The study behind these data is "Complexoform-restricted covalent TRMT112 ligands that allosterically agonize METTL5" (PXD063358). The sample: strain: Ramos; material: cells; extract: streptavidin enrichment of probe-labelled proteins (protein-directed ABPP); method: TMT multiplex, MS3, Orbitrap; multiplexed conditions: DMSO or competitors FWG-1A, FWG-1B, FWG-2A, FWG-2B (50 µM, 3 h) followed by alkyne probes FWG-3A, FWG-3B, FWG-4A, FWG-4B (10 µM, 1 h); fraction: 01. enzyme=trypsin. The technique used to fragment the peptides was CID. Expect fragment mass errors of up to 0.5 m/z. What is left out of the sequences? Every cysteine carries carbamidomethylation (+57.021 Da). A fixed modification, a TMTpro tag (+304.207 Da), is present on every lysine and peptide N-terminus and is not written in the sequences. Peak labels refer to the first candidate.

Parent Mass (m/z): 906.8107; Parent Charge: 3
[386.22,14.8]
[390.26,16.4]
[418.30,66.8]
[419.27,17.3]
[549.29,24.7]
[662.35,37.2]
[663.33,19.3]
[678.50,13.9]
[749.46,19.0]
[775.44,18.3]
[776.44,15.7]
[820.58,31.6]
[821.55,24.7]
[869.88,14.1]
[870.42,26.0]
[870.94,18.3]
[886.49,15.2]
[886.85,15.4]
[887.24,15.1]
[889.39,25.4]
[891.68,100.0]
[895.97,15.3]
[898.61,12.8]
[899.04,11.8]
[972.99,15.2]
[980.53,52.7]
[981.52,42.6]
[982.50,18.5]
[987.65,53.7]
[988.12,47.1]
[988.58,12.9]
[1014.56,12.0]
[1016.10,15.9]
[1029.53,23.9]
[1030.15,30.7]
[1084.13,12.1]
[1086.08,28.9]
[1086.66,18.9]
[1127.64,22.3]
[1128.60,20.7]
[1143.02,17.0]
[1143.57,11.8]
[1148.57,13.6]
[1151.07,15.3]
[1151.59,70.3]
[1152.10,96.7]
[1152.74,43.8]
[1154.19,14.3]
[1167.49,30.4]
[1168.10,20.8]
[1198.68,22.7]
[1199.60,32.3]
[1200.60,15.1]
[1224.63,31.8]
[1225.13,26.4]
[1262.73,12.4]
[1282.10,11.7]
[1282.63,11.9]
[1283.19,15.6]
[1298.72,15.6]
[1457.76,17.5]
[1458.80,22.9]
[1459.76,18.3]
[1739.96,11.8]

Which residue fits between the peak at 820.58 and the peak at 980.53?
Gap 159.95: cysteine (C) with carbamidomethylation, residue mass 160.03.

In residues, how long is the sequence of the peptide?
21 residues in total.

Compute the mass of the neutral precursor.
Subtract 1.00728 from the m/z and multiply the result by 3: 2717.410 Da.

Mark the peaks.
ion	m/z
y3 +NPR	386.22
y4 +Y	549.29
y5 +L	662.35
y6 +L	775.44
y9 +NTH	1127.64
y10 +A	1198.68
y12 +CV	1457.76
y15++ +PAI	870.42
y20++	1151.07
b1 +I	418.30
b3 +PY	678.50
b4 +A	749.46
b5 +A	820.58
b6 +C	980.53
b8 +PA	1148.57
b16++	1029.53
b18++ +LY	1167.49
b19++ +N	1224.63
a1	390.26
b1 M+1	419.27
y5 M+1	663.33

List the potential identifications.
IPYAACPAICVANTHLLYNPR
Confidence in the match: 99%

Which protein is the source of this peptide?
Protein angel homolog 2 (ANGEL2, Q5VTE6), residues 296 to 316.

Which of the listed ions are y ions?
y3, y4, y5, y6, y9, y10, y12, y15 and y20.